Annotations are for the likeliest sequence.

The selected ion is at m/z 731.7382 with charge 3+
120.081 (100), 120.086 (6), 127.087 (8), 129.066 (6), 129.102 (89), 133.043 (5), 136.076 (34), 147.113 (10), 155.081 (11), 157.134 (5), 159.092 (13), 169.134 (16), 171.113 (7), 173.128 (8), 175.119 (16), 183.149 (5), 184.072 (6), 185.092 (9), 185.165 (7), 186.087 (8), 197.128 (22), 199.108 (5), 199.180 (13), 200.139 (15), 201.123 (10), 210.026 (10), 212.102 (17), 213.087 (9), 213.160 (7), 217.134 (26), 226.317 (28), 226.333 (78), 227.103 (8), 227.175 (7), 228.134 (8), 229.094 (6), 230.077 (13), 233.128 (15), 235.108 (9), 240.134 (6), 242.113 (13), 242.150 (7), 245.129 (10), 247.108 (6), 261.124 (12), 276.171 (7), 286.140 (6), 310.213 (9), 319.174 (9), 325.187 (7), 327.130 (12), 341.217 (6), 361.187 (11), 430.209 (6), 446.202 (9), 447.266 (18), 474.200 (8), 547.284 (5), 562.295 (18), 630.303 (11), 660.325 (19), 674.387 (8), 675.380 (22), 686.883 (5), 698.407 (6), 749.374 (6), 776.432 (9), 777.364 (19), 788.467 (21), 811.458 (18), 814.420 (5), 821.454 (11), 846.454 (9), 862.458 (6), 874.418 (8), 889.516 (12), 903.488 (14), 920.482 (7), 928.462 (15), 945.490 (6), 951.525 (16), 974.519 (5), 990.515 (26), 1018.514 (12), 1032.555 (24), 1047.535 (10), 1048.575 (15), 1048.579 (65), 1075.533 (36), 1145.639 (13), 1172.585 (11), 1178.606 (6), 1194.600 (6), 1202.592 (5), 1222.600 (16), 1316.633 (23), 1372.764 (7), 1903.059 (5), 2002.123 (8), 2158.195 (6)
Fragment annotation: 147.113 y1 +K, 447.266 y4 +GSR, 562.295 y5 +D, 675.380 y6 +I, 788.467 y7 +L, 951.525 y8 +Y, 1048.579 y9 +P, 1372.764 y12 +PNL, 686.883 y12 2+, 276.171 b2 +FK, 674.387 b6, 821.454 b7 +F, 1032.555 b9 +PN, 1145.639 b10 +L, 129.102 y1-H2O, 286.140 internal GLD, 325.187 internal PNL, 474.200 internal DFPN, 120.081 imm(F), 136.076 imm(Y)
Assignment: FKLGLDFPNLPYLIDGSRK
Match confidence: 0.99
Mods: none
Elemental formula: C104H161N25O27
Monoisotopic mass: 2192.1994 Da
Matched intensity: 35%
Bond coverage: 11 of 18
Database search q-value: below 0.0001
Observed mass: 2192.193 Da
Residues whose order the peaks leave open: F1-K2, L3-D6, P8-N9, G16-R18

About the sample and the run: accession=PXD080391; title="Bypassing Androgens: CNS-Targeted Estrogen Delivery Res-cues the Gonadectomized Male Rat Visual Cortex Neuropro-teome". Sample organism: Rattus norvegicus. The study asks how androgen deprivation by orchiectomy changes the visual cortex proteome of male Brown Norway rats. It also tests whether brain-targeted estradiol delivery from DHED prodrug eye drops reverses these changes. The discovery comparison is intact (naive) versus orchiectomized rats, n=5 each; a second set compares orchiectomized rats given DHED or vehicle eye drops for 21 days. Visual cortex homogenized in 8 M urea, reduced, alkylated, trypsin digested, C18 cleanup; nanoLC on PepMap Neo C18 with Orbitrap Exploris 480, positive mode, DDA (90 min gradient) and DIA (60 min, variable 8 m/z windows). The sample: strain: Brown Norway; material: visual cortex; treatment: orchiectomy. Proteins were digested with trypsin. These spectra were measured on Orbitrap Exploris 480.